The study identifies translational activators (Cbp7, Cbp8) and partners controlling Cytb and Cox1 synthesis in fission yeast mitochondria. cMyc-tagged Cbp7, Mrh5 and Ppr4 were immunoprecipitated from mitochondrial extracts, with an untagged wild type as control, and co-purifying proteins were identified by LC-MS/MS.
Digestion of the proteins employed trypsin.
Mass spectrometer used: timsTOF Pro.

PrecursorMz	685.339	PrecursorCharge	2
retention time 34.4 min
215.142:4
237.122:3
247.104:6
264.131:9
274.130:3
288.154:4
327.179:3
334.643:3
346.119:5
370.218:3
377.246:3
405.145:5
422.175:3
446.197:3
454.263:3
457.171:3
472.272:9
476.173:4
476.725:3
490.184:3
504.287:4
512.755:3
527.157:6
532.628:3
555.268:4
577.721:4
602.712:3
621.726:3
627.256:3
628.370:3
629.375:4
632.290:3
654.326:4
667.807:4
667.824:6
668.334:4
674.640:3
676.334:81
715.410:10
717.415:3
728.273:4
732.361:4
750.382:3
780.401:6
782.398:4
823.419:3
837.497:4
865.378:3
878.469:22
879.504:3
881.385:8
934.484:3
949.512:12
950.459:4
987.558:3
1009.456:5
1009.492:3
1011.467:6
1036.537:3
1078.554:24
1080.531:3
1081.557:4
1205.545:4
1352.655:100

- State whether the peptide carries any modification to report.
  The answer is no.

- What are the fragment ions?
  472.272: y4 | 628.370: y5 +R | 715.410: y6 +S | 878.469: y7 +Y | 949.512: y8 +A | 1078.554: y9 +E | 454.263: y4-H2O | 881.385: b7-NH3 | 1205.545: b10-H2O | 264.131: a2 | 676.334: parent-H2O^2

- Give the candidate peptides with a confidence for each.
  #1 QYEAYSRPEVK: 99%

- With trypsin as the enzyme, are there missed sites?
  No, none.

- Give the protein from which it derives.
  Succinate dehydrogenase assembly factor 1, mitochondrial (SPAC664.12c, Q9US02), residues 64 to 74.